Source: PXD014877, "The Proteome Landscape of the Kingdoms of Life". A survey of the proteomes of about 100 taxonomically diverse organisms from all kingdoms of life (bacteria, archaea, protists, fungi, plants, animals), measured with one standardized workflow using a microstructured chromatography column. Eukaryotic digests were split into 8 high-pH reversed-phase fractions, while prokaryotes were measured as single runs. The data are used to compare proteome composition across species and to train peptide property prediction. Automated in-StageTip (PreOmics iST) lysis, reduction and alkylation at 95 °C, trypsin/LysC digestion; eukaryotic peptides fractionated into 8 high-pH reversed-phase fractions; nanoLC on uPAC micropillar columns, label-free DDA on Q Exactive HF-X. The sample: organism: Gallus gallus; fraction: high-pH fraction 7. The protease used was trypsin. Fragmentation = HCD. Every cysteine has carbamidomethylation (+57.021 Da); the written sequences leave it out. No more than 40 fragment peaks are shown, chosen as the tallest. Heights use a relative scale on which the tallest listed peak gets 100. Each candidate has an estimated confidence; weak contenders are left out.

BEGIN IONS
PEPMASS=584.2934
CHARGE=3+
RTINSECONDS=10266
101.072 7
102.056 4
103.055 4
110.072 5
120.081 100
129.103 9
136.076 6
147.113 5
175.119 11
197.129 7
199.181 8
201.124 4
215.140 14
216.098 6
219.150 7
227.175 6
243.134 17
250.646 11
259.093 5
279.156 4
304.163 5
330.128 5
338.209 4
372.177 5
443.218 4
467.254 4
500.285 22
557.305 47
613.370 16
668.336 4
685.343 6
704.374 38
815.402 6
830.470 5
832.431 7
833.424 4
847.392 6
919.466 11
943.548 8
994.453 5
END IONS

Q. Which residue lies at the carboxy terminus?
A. R, that is, arginine.

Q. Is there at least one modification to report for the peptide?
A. No reportable modification.

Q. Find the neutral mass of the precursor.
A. 1749.858 Da, from (m/z − 1.00728) × 3.

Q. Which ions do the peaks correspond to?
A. 101.072 [imm. Q] | 102.056 [a(1)] | 120.081 [imm. F] | 175.119 [y(1)] | 197.129 [internal PV] | 199.181 [internal LL-CO] | 215.140 [a(2)] | 216.098 [internal SQ] | 227.175 [internal LL] | 243.134 [b(2)] | 250.646 [y(4)²⁺] | 259.093 [internal EE] | 279.156 [y(5)²⁺] | 304.163 [y(2)] | 330.128 [internal EEA] | 338.209 [b(3)-H2O] | 372.177 [internal LEE] | 443.218 [internal LEEA] | 467.254 [b(4)-H2O] | 500.285 [y(4)] | 557.305 [y(5)] | 685.343 [b(6)] | 704.374 [y(6)] | 815.402 [y(7)-NH3] | 832.431 [y(7)] | 919.466 [y(8)]

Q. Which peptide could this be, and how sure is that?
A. ELLEEAFSQFGPVER
Reliability: near certain

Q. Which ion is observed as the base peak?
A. m/z: 120.081 | Ion: imm. F | Description: the immonium ion of phenylalanine

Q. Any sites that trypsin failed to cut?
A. Zero.

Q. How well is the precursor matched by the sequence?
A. By calculation the m/z is 584.2931, which means an error of +0.6 ppm.